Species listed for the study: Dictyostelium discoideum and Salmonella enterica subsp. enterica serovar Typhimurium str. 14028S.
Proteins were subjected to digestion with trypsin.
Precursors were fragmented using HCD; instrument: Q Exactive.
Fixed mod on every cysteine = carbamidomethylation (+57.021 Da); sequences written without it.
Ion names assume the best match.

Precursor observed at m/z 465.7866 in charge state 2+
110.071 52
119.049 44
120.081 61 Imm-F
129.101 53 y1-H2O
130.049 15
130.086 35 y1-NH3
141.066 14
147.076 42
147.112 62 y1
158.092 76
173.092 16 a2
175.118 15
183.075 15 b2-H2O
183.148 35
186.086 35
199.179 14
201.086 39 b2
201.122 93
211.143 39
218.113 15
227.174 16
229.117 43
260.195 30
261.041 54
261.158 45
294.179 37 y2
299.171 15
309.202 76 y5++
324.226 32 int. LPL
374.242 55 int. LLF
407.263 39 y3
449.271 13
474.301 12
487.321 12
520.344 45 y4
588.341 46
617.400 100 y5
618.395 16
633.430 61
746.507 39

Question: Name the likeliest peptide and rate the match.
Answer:
1) EALPLLFK [confident]

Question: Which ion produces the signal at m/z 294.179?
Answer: You are looking at y2 at m/z 294.179, which corresponds to the last 2 residues (FK), charge 1+.

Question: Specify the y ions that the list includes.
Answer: y1, y2, y3, y4 and y5.

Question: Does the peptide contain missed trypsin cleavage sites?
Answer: It has none.

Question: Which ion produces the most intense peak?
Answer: The ion observed at m/z 617.400 is y5. It represents the last 5 residues (PLLFK), charge 1+.